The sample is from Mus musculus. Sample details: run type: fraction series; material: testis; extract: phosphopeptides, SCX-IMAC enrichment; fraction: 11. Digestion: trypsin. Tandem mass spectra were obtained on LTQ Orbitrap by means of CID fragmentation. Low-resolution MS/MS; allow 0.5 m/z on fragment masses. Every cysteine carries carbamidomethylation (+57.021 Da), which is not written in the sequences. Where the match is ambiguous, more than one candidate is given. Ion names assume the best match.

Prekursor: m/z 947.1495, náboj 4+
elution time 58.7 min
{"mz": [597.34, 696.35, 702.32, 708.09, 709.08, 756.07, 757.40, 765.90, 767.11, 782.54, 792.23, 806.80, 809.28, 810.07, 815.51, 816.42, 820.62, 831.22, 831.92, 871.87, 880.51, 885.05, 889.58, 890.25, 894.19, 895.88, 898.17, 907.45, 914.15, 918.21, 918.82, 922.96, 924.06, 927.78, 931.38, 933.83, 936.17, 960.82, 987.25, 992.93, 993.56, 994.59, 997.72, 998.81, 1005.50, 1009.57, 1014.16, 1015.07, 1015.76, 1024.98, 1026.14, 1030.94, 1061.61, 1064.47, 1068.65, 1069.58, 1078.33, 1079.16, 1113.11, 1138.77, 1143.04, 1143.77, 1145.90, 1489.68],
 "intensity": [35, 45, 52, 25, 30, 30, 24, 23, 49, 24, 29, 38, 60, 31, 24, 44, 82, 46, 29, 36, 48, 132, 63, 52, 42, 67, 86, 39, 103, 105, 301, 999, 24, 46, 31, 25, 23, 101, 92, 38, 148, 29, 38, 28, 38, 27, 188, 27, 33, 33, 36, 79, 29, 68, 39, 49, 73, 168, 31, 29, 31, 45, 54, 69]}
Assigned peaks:
820.62 y15++
885.05 y16++
1014.16 y18++
1143.04 y20++
993.56 y25+++
597.34 b5+
696.35 b6+
809.28 b7+
987.25 y25-H2O+++
702.32 b12-H3PO4++
895.88 b15-H3PO4++
960.82 b16-H3PO4++ or y25-H3PO4+++
922.96 p-H3PO4++++
Match: NHTPM(ox)VINS(ph)DT(ph)DEEEEEEEEEVSAALTLAHLK (prob. 0.65); alternatively NHT(ph)PM(ox)VINS(ph)DTDEEEEEEEEEVSAALTLAHLK (prob. 0.15); alternatively NHT(ph)PM(ox)VINSDT(ph)DEEEEEEEEEVSAALTLAHLK (prob. 0.05)
Same sequence; the site is what is uncertain.
From protein: Mediator of DNA damage checkpoint protein 1 (Mdc1, E9QK89)
Residues: 377-408
Organism: Mus musculus